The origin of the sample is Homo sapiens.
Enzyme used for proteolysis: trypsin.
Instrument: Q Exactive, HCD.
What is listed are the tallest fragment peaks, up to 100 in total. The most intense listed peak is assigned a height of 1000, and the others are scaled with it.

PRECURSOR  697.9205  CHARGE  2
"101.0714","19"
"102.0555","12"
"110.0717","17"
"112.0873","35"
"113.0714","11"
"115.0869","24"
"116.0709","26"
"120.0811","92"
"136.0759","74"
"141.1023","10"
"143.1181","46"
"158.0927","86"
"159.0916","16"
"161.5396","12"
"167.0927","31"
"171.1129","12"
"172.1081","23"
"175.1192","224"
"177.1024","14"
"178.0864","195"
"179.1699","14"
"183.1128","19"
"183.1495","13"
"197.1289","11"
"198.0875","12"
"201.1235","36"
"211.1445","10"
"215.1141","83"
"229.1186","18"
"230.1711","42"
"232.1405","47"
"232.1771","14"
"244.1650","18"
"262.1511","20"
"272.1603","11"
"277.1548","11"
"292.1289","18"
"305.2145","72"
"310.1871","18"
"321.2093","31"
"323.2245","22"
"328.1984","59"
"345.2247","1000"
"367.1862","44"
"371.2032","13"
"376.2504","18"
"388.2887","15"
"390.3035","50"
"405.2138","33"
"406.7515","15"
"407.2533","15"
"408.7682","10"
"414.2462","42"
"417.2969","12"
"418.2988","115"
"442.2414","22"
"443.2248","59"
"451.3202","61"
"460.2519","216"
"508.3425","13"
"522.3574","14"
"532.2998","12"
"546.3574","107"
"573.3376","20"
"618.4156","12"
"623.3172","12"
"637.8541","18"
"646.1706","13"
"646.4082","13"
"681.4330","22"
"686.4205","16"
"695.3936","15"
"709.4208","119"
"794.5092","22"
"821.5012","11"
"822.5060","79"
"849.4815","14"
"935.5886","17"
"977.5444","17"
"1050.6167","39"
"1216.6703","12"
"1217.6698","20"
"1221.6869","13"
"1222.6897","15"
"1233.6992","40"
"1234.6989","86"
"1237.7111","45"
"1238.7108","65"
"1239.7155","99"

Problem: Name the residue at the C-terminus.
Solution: Arginine, symbol R.

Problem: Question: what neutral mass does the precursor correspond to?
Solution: Evaluating 2 × (m/z − 1.00728) gives 1393.826 Da.

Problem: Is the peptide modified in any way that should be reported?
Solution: Yes. Present: a TMTpro tag on the N-terminus.

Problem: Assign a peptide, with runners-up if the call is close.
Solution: [+304.2071]-LQYLIDLGR
Match probability: 99%

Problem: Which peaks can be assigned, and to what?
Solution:
| m/z | ion |
|---|---|
| 345.2247 | y3 |
| 175.1192 | y1 |
| 460.2519 | y4 |
| 709.4208 | b3 |
| 418.2988 | b1 |
| 546.3574 | b2 |
| 158.0927 | y1-NH3 |
| 215.1141 | y2-NH3 |
| 822.5060 | b4 |
| 136.0759 | immonium Y |
| 305.2145 | whole tag |
| 443.2248 | y4-NH3 |
| 328.1984 | y3-NH3 |
| 390.3035 | a1 |
| 232.1405 | y2 |
| 143.1181 | internal-LG-CO |
| 1050.6167 | b6 |
| 201.1235 | internal-ID-CO |
| 112.0873 | immonium R-NH3 |
| 405.2138 | internal-QYL |
| 442.2414 | y4-H2O |
| 681.4330 | a3 |
| 794.5092 | a4 |
| 573.3376 | y5 |
| 101.0714 | immonium Q |
| 292.1289 | internal-QY |
| 229.1186 | internal-ID |
| 977.5444 | y8 |
| 935.5886 | b5 |
| 686.4205 | y6 |
| 849.4815 | y7 |
| 171.1129 | internal-LG |
| 277.1548 | internal-YL |

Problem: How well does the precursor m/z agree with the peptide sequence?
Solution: Taking 697.9200 as the calculated m/z, the error equals +0.8 ppm.